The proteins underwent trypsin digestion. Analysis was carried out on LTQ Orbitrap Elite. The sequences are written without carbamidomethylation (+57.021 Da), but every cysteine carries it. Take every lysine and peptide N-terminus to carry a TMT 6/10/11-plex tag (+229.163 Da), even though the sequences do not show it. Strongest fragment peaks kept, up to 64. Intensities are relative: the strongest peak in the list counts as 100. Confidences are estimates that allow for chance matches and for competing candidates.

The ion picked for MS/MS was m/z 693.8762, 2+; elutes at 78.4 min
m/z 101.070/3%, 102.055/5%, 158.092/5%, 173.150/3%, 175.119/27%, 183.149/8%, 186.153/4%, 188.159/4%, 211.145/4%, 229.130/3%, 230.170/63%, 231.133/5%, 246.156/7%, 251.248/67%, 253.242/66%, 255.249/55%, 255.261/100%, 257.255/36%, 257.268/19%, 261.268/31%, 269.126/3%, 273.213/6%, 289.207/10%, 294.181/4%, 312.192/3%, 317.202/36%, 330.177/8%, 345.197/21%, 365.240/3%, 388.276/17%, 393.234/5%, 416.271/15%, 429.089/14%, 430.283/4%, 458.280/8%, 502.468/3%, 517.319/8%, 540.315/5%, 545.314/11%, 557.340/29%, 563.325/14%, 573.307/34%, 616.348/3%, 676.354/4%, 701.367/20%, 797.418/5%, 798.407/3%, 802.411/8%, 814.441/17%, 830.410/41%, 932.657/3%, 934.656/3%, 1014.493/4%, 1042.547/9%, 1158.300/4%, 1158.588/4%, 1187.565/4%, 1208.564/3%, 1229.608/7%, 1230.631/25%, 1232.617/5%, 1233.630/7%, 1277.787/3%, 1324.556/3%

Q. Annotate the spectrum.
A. 101.070 = imm. Q, 102.055 = imm. E, 158.092 = y1-NH3, 175.119 = y1, 229.130 = y2-NH3, 230.170 = tag ion, 246.156 = y2, 294.181 = int PIT-H2O, 312.192 = int PIT, 317.202 = a1, 330.177 = y3-NH3, 345.197 = b1, 430.283 = a2, 458.280 = b2, 540.315 = y5-NH3, 545.314 = a3, 557.340 = y5, 573.307 = b3, 701.367 = b4, 797.418 = y7-NH3, 802.411 = a5, 814.441 = y7, 830.410 = b5, 1042.547 = y9

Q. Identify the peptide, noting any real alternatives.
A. DIDQEPITAR [99%]

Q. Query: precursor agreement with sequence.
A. That is an error of +1.8 ppm, since the calculated m/z is 693.8750.